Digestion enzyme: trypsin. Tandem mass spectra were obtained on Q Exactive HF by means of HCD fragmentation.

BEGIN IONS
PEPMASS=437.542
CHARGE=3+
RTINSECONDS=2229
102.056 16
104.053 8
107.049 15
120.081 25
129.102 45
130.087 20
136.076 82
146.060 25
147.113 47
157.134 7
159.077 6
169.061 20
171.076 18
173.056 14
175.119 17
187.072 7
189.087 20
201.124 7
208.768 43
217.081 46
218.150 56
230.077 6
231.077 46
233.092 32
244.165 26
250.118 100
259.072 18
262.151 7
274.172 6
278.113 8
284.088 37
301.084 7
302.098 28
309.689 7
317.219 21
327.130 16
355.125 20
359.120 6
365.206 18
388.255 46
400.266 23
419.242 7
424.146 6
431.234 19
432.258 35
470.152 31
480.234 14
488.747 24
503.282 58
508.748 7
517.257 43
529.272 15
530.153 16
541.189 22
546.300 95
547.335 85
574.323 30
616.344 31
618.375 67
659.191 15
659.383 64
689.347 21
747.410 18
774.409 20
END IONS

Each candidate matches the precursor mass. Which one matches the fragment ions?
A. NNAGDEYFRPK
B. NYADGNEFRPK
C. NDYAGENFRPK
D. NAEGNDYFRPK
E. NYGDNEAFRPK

E, sequence NYGDNEAFRPK.

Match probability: 99%
Ion assignments: {"250.12": "a2", "547.34": "y4", "136.08": "imm Y", "618.38": "y5", "147.11": "y1", "129.10": "y1-H2O", "517.26": "y9²⁺", "244.17": "y2", "120.08": "imm F", "488.75": "y8²⁺", "400.27": "y3", "130.09": "y1-NH3", "431.23": "y7²⁺", "747.41": "y6", "365.21": "y6-H2O²⁺", "102.06": "imm E", "480.23": "y8-NH3²⁺", "278.11": "b2", "309.69": "y5²⁺", "508.75": "y9-NH3²⁺", "274.17": "y4²⁺", "359.12": "internal DNE"}
Likely also present: TDINGLSR, 2+, precursor 438.23. Ions: y1 175.12, b2 217.08, y2 262.15, y4 432.26, y5 546.30, y6 659.38, y7 774.41